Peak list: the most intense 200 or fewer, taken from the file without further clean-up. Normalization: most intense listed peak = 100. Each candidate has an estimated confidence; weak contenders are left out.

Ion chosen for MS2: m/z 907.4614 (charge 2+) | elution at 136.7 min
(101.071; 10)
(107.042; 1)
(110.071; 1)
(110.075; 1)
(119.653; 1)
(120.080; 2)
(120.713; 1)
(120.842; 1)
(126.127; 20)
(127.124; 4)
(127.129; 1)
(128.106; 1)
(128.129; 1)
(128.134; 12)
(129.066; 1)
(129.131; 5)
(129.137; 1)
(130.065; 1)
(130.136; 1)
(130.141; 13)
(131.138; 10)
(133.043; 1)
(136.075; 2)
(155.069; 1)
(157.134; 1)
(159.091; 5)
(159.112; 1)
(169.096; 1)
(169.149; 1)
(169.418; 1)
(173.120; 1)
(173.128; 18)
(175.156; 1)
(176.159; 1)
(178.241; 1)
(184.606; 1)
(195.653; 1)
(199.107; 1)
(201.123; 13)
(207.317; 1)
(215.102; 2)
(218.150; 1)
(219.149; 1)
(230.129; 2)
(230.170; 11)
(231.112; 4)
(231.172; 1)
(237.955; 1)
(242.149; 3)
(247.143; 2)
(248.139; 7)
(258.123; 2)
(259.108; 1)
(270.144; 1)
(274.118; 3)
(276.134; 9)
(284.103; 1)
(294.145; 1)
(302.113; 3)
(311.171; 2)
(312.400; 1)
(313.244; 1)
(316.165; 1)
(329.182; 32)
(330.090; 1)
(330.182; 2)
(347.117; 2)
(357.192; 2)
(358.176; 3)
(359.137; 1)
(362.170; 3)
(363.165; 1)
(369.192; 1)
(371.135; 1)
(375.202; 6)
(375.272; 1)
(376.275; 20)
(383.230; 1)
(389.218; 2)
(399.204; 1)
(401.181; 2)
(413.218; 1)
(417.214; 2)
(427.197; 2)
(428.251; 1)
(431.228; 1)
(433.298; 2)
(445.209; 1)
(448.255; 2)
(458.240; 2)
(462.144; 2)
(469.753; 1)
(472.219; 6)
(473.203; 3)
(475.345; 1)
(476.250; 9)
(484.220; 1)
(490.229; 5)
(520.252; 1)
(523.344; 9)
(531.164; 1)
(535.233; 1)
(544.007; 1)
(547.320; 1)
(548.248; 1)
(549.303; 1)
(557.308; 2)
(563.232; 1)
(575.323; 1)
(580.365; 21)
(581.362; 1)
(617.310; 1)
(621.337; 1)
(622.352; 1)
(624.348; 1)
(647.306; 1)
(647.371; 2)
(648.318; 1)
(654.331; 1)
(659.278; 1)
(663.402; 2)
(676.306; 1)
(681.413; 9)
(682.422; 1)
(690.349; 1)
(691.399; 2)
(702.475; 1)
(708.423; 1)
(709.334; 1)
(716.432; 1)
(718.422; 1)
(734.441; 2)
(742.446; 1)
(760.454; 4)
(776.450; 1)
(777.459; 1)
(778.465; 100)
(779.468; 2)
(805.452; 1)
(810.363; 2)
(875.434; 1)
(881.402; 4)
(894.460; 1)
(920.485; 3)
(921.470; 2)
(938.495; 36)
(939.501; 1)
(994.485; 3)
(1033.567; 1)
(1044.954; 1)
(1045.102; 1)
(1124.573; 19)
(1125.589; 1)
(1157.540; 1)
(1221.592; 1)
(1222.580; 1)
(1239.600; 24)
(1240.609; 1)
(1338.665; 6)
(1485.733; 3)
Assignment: SIQFVDWC(+57.02)PTGFK(+229.16)
Conf.: 99%
Not ruled out: -
PTMs: carbamidomethylation on C8 and a TMT 6/10/11-plex tag on K13 | Molecular formula: C82[13C]4H125N18[15N]O22S | Monoisotopic mass: 1812.9072 Da | Mass error: +0.6 ppm | Cleavages seen: 11 of 12 | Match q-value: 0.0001 | Precursor neutral mass: 1812.908 Da | Order not fixed by the main ion series: S1-I2
Ion assignments: y1 = 376.275 | y2 = 523.344 | y3 = 580.365 | y4 = 681.413 | y5 = 778.465 | y6 = 938.495 | y6²⁺ = 469.753 | y7 = 1124.573 | y8 = 1239.600 | y9 = 1338.665 | y10 = 1485.733 | b2 = 201.123 | b3 = 329.182 | b4 = 476.250 | b5 = 575.323 | b6 = 690.349 | y4-H2O = 663.402 | y5-H2O = 760.454 | y6-H2O = 920.485 | y6-NH3 = 921.470 | y8-H2O = 1221.592 | y8-NH3 = 1222.580 | b3-H2O = 311.171 | b4-H2O = 458.240 | b5-H2O = 557.308 | a2 = 173.128 | a4 = 448.255 | a5 = 547.320 | PT internal = 199.107 | VD internal = 215.102 | FV-CO internal = 219.149 | IQ internal = 242.149 | FV internal = 247.143 | QF-CO internal = 248.139 | DW-CO internal = 274.118 | QF internal = 276.134 | DW internal = 302.113 | WC(+57.02) internal = 347.117 | C(+57.02)PT internal = 359.137 | FVD internal = 362.170 | QFV internal = 375.202 | IQF internal = 389.218 | VDW internal = 401.181 | DWC(+57.02) internal = 462.144 | QFVD internal = 490.229 | FVDW internal = 548.248 | immonium Q = 101.071 | immonium F = 120.080 | immonium C(cam) = 133.043 | immonium W = 159.091 | intact tag = 230.170 | reporter = 126.127 | reporter = 127.124 | reporter = 127.129 | reporter = 128.129 | reporter = 128.134 | reporter = 129.131 | reporter = 129.137 | reporter = 130.136 | reporter = 130.141 | reporter = 131.138 | intact tag+i = 231.172 | b3+i = 330.182 | y4+i = 682.422 | y5+i = 779.468 | y6+i = 939.501 | y8+i = 1240.609

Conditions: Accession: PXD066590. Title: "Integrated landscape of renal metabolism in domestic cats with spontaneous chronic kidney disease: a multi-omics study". Species of origin: Felis catus. Experimental condition: material: kidney medulla. The proteins were cleaved with trypsin. MS used: Orbitrap Fusion Lumos.